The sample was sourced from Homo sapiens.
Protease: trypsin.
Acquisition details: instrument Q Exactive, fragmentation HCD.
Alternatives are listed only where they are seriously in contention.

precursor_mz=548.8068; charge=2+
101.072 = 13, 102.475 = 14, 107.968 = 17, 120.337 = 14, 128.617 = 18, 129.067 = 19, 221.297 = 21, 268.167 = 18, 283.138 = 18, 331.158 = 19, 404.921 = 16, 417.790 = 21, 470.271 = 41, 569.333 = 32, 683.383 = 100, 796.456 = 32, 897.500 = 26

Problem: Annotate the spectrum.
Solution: 470.27 -> y4 | 569.33 -> y5 | 683.38 -> y6 | 796.46 -> y7 | 897.50 -> y8 | 129.07 -> b2 | 283.14 -> b4-H2O | 101.07 -> a2

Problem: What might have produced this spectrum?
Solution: AGATLNVSTTR[+6.0201]
P(correct): 99%
Other possibilities: none

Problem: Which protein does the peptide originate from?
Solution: Ankyrin repeat domain-containing protein 10 (ANKRD10, Q9NXR5), residues 80 to 90.

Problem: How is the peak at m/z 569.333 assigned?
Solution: It is y5 at m/z 569.333: the last 5 residues (VSTTR), charge 1+.